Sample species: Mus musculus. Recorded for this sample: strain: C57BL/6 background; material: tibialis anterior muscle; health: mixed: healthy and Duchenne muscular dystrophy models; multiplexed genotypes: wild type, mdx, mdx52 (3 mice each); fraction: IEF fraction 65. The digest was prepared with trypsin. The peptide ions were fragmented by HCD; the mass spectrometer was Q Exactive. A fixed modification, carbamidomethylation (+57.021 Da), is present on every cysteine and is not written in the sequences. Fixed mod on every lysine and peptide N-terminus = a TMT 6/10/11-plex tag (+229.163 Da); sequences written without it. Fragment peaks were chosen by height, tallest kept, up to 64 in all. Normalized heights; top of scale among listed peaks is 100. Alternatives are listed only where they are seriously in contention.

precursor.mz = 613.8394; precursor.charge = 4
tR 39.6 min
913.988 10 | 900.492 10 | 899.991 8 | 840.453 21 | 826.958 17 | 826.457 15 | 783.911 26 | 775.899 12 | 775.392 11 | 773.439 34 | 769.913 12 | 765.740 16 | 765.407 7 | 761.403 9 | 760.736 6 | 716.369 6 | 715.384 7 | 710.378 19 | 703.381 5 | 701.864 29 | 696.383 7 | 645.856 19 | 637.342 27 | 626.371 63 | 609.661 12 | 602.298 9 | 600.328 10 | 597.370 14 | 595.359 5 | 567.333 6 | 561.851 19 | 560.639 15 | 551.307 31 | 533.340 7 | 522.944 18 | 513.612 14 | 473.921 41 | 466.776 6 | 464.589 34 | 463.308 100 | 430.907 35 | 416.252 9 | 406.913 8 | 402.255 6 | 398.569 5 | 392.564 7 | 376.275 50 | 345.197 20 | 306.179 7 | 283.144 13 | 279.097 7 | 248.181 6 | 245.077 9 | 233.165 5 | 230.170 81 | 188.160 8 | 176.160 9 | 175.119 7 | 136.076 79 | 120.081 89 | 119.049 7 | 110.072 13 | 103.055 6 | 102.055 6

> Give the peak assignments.
102.055 imm. E | 120.081 imm. F | 136.076 imm. Y | 230.170 intact tag | 245.077 internal DE | 345.197 b1 | 376.275 y1 | 392.564 b6(3+) | 416.252 b3(2+) | 430.907 b7(3+) | 463.308 y2 | 466.776 b4(2+) | 473.921 b8(3+) | 522.944 b9(3+) | 560.639 b10(3+) | 609.661 b11(3+) | 626.371 y3 | 637.342 b7-NH3(2+) | 645.856 b7(2+) | 701.864 b8-NH3(2+) | 703.381 y13(3+) | 710.378 b8(2+) | 773.439 y4 | 775.392 b9-NH3(2+) | 775.899 b9-NH3(2+) 13C | 783.911 b9(2+) | 840.453 b10(2+) | 913.988 b11(2+)

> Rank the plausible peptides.
1) DKETSRDEFIFYSK (prob. 99%)